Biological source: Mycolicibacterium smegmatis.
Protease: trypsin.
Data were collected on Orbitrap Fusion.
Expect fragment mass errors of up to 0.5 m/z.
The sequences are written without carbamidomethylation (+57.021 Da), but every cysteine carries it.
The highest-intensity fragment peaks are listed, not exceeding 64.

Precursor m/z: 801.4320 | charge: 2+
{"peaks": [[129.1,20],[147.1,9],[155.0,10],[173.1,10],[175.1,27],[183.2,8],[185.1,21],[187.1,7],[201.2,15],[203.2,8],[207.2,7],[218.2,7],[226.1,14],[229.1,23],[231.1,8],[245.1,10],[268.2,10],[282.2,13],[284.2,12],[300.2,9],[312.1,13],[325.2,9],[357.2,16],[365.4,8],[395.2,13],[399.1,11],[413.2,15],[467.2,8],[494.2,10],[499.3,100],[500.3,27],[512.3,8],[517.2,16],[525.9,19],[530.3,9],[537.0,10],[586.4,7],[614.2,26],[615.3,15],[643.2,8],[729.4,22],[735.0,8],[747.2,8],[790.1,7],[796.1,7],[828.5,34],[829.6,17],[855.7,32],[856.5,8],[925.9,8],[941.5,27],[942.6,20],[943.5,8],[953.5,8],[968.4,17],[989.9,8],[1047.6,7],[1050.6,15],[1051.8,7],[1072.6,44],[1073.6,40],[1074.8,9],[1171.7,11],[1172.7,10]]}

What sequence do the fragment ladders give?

The precursor at m/z 801.4320, charge 2+, has a neutral mass of 1600.849 Da.

y ladder from the C-terminus, baseline water + proton = 19.018:
y1 175.1: +156.1 = R
y? 499.3: +324.2 = an open gap
y? 614.2: +114.9 = D
y? 729.4: +115.2 = D
y? 828.5: +99.1 = V
y? 941.5: +113.0 = L/I
y? 1072.6: +131.1 = M
y? 1171.7: +99.1 = V
Last y ion to whole peptide (MH+): 430.2 = an open gap

The b series goes from the N-terminus, and its starting value is a proton (1.007):
b2 229.1: +228.1 = possibly D + L/I, or E + V, or M + P, or N + N
b? 530.3: +301.2 = possibly D + W

Between the cleavages of b 229.1 and y 1171.7, by the precursor mass: 202.1 = possibly A + M, or D + S, or T + T

These steps get as far as [228.1][202.1]VMLVDD[324.2]R, leaving the gaps open. Each L may be isoleucine.

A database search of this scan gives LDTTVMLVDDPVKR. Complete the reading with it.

The gap of 228.1 is LD, calculated 228.111.
The gap of 202.1 is TT, calculated 202.095.
The gap of 324.2 is PVK, calculated 324.216.
The peptide's calculated mass is 1600.849 Da.

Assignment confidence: almost certain, 99%
Annotated peaks:
y1	175.1
y4	499.3
y5	614.2
y6	729.4
y7	828.5
y8	941.5
y9	1072.6
y9^2	537.0
y10	1171.7
y10^2	586.4
b2	229.1
b5	530.3
b3-H2O	312.1
b4-H2O	413.2
b5-H2O	512.3
b6-H2O	643.2
a2	201.2
y4 13C	500.3
y7 13C	829.6
y8 13C	942.6
y10 13C	1172.7